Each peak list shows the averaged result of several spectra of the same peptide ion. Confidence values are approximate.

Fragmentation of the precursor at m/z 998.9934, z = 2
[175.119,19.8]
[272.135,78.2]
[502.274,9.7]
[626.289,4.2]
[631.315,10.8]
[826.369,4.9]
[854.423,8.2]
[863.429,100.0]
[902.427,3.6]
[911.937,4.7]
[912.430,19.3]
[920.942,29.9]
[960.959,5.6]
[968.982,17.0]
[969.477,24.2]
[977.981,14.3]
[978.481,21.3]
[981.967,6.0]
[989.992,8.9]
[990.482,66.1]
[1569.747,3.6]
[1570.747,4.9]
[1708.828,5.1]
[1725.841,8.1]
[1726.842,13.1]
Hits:
#1 RDPQEAERLAAEEQAQR (confidence 99%)
Mods: none
Molecular formula: C80H133N29O31
Calculated mass: 1995.9722 Da
Share of listed intensity explained: 80%
Backbone bonds with an ion: 8 of 16
From protein: Translation initiation factor IF-2 (infB, P0A705)
Protein positions: 94-110
Taxon: Escherichia coli
Ions assigned: y1 175.119, b2 272.135, y4 502.274, b5 626.289, y5 631.315, b7 826.369, y15-H2O^2+ 854.423, y15^2+ 863.429, y8 902.427, b16^2+ 911.937, y16-NH3^2+ 912.430, y16^2+ 920.942, precursor-H2O^2+ 989.992, precursor-NH3^2+ 990.482, y15-NH3 1708.828, y15 1725.841, y15 isotope 1726.842

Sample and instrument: The sample was taken from Escherichia coli. Fragmentation mode: HCD.